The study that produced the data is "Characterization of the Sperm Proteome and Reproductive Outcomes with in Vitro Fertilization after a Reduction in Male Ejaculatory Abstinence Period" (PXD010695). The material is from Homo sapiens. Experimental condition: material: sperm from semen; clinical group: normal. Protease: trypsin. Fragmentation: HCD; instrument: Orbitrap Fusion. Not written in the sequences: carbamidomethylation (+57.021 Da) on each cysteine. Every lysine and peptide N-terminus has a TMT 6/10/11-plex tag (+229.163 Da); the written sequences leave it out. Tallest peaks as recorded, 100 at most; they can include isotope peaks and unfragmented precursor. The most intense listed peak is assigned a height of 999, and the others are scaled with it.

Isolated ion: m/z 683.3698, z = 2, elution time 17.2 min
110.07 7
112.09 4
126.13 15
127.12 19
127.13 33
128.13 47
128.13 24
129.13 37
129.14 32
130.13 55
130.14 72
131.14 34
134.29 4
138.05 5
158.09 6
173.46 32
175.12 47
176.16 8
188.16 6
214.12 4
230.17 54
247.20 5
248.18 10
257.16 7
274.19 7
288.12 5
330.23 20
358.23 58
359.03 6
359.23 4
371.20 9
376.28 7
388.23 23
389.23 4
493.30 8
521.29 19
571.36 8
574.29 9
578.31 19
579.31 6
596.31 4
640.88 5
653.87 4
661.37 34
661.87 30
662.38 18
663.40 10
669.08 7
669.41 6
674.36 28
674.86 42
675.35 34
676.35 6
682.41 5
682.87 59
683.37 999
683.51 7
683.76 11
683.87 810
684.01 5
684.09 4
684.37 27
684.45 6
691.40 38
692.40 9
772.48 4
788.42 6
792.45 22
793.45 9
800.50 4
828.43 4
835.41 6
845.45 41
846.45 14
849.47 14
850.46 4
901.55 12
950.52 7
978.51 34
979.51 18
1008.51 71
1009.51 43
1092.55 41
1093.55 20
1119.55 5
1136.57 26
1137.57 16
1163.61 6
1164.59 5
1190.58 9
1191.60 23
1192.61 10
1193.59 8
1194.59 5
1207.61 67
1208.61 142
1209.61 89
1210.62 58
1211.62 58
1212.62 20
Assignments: 175.12 -> y1, 274.19 -> y2, 388.23 -> y3, 574.29 -> y5, 788.42 -> y7, 845.45 -> y8, 1008.51 -> y9, 358.23 -> b1, 521.29 -> b2, 578.31 -> b3, 691.40 -> b4, 792.45 -> b5, 849.47 -> b6, 978.51 -> b7, 1092.55 -> b8, 158.09 -> y1-NH3, 257.16 -> y2-NH3, 371.20 -> y3-NH3, 828.43 -> y8-NH3, 330.23 -> a1, 493.30 -> a2, 663.40 -> a4, 950.52 -> a7, 674.36 -> parent-H2O 2+, 674.86 -> parent-NH3 2+, 683.37 -> parent 2+, 214.12 -> int NV, 288.12 -> int TGE, 112.09 -> imm. R-NH3, 230.17 -> tag ion, 126.13 -> tag reporter, 127.12 -> tag reporter, 127.13 -> tag reporter, 128.13 -> tag reporter, 128.13 -> tag reporter, 129.13 -> tag reporter, 129.14 -> tag reporter, 130.13 -> tag reporter, 130.14 -> tag reporter, 131.14 -> tag reporter, 359.23 -> b1 isotope, 389.23 -> y3 isotope, 579.31 -> b3 isotope, 683.87 -> parent 2+ isotope, 684.37 -> parent 2+ 2nd isotope, 692.40 -> b4 isotope, 793.45 -> b5 isotope, 846.45 -> y8 isotope, 850.46 -> b6 isotope, 979.51 -> b7 isotope, 1009.51 -> y9 isotope, 1093.55 -> b8 isotope
Ranking: {"QYGITGENVR": "99%"}
Elemental formula: C56[13C]4H97N16[15N]O19
Error: -0.1 ppm
Matched intensity: 77%
Protein: CDK5 regulatory subunit-associated protein 3 (CDK5RAP3, Q96JB5)
Protein positions: 167-176
Species: Homo sapiens
Precursor neutral mass: 1364.725 Da
Order not fixed by the main ion series: none